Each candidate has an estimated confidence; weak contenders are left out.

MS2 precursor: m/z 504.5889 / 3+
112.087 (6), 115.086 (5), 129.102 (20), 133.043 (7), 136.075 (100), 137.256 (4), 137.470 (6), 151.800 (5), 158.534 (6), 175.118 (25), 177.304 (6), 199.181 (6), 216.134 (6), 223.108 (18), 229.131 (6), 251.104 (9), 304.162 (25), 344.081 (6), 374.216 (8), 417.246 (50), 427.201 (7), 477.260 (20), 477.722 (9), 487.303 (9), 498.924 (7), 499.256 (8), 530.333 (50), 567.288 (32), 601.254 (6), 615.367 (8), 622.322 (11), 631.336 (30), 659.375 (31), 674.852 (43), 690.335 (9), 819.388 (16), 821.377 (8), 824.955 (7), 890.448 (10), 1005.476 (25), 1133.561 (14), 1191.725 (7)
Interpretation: YSKKDAC[Carbamidomethyl]ELIER
Estimated probability: 99%
Calculated mass: 1510.7450 Da; From protein: Translation machinery-associated protein 16 (TMA16, Q96EY4); Location: 69-80; Observed mass: 1510.745 Da; Stretches of unproven order: A6-C7
Interpreted peaks: 136.075 Imm-Y; 417.246 y3; 530.333 y4; 674.852 y11²⁺; 567.288 y9²⁺; 659.375 y5; 631.336 y10²⁺; 304.162 y2; 175.118 y1; 1005.476 y8; 223.108 a2; 1133.561 y9; 622.322 b5; 890.448 y7; 251.104 b2; 499.256 precursor-NH3³⁺ isotope; 498.924 precursor-NH3³⁺; 133.043 Imm-C(cam); 427.201 b7²⁺; 216.134 int SK; 112.087 Imm-R-NH3

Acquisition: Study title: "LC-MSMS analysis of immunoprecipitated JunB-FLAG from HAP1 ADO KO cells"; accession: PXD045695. The sample analysed here came from Homo sapiens. Experimental condition: strain: HAP1; material: cells; genotype: ADO knockout, transfected with JUNB-FLAG plasmid; health: chronic myelogenous leukemia derived cell line; treatment: non-targeting control siRNA; dose: 25 nM siRNA; medium: IMDM; extract: JUNB-FLAG immunoprecipitation (Flag-Trap), Arg-C digest. These are HCD spectra acquired on Orbitrap Eclipse.